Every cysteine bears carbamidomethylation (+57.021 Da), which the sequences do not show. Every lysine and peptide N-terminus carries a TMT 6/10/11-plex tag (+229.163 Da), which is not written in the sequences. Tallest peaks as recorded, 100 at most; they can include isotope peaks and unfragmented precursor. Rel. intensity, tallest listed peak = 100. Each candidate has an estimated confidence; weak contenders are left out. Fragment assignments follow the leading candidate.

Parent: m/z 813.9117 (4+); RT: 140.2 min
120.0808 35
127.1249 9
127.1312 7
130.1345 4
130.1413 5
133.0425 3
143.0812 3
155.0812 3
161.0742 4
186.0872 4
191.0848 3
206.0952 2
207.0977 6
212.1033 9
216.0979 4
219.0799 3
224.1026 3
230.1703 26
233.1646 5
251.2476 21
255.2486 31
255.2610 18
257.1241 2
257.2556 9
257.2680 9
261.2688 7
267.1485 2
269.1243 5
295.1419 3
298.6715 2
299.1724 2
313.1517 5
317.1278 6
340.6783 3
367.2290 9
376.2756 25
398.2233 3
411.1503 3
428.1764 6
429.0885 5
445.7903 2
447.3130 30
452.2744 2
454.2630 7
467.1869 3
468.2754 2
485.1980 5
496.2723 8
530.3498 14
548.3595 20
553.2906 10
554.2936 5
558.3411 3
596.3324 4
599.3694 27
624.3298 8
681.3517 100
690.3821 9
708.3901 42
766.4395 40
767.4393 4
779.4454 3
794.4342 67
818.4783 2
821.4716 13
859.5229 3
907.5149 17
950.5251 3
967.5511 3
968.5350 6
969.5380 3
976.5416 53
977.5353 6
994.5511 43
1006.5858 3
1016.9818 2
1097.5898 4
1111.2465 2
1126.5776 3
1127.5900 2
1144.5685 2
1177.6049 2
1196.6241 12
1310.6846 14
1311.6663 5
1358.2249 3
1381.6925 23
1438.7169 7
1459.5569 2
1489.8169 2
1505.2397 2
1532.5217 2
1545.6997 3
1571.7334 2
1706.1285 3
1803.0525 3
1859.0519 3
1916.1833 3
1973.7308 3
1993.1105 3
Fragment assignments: 376.2756 y1; 447.3130 y2; 548.3595 y3; 708.3901 y4; 821.4716 y5; 968.5350 y6; 367.2290 b1; 496.2723 b2; 553.2906 b3; 624.3298 b4; 681.3517 b5; 794.4342 b6; 907.5149 b7; 454.2630 b7++; 994.5511 b8; 1196.6241 b10; 1310.6846 b11; 1381.6925 b12; 1438.7169 b13; 530.3498 y3-H2O; 690.3821 y4-H2O; 950.5251 y6-H2O; 1097.5898 y7-H2O; 976.5416 b8-H2O; 468.2754 a2; 596.3324 a4; 766.4395 a6; 155.0812 internal GP; 186.0872 internal AN; 191.0848 internal SM-CO; 212.1033 internal PN; 216.0979 internal NT; 219.0799 internal SM; 257.1241 internal ANA; 267.1485 internal FF-CO; 269.1243 internal GPN; 295.1419 internal FF; 299.1724 internal GAGI; 313.1517 internal PNT; 317.1278 internal MAN; 428.1764 internal PNTN(deam); 485.1980 internal PNTN(deam)G; 120.0808 immonium F; 133.0425 immonium C(cam); 230.1703 whole tag; 127.1249 reporter; 127.1312 reporter; 130.1345 reporter; 130.1413 reporter; 554.2936 b3 isotope; 767.4393 a6 isotope; 969.5380 y6 isotope
Top candidate: HEGAGILSMANAGPNTN(deam)GSQFFICTAK
Probability correct: 70%
Alternative assignments: HEGAGILSMANAGPN(deam)TNGSQFFICTAK (15%)
Measured neutral mass: 3251.618 Da

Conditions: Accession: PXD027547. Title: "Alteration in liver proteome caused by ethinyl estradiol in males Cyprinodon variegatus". Sample from Cyprinodon variegatus. Experimental condition: run type: fraction series; material: liver; sex: male; TMT mix: 5 ethinyl estradiol 100 ng/L pools and 5 solvent control (DMSO) pools; time: 7 days exposure. Peptides were produced with trypsin as the protease. The data come from LTQ Orbitrap Elite.